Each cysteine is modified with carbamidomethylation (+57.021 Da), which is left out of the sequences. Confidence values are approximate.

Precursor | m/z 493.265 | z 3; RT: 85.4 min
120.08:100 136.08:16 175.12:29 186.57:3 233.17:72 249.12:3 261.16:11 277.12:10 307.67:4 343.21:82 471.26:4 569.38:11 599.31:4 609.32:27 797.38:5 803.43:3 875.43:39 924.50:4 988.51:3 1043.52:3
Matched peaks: 175.12 y1 | 343.21 y3 | 307.67 y5^2+ | 471.26 y8^2+ | 609.32 y10^2+ | 261.16 b2 | 924.50 y8-NH3 | 233.17 a2 | 249.12 internal FE-CO | 277.12 internal FE | 120.08 imm F
Ranking:
- FIFELVDRDPAR, probability 90%
Modified residues: none
Formula: C68H104N18O19
Calculated mass: 1476.7725 Da
Intensity explained: 80%
Bonds covered: 5 of 11
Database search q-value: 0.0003
Precursor neutral mass: 1476.773 Da
Residues whose order the peaks leave open: F1-I2, F3-E4, L5-D7, R8-D9, P10-A11

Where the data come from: The sample is from Microbacterium sp. Sample details: strain: Viu2A. Digestion was done with trypsin. Instrument of acquisition: Q Exactive HF.